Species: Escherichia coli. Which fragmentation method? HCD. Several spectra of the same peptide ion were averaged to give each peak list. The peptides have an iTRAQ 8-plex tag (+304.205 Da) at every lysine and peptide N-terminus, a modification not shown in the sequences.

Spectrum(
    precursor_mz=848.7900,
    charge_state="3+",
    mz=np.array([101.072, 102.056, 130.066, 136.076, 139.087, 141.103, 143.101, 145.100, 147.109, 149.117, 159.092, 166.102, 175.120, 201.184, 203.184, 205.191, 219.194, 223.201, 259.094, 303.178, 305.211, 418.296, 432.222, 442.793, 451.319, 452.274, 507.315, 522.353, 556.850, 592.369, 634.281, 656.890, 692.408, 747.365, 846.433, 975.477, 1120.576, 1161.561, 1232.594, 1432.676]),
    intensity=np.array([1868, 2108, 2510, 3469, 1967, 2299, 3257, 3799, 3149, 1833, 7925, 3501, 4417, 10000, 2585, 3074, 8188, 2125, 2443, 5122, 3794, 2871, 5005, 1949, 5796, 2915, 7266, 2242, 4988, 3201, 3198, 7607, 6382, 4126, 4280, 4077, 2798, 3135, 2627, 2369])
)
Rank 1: FKEVAEAWEVLSDEQR (prob. 0.99)
Formula: C100[13C]14H178N28[15N]2O35
Calculated monoisotopic mass: 2543.3481 Da
Share of listed intensity explained: 55%
From protein: Curved DNA-binding protein (cbpA, P36659)
Peak labels: imm W = 159.092, b_6++ = 656.890, b_3++ = 507.315, b_7++ = 692.408, y_2+ = 303.178, y_3+ = 432.222, b_4++ = 556.850, y_1+ = 175.120, y_7+ = 846.433, y_6+ = 747.365, y_8+ = 975.477, intact tag = 305.211, b_5++ = 592.369, y_5+ = 634.281, y_9+ = 1161.561, y_10+ = 1232.594, y_12+ = 1432.676, imm E = 102.056, b_2++ = 442.793, imm Q = 101.072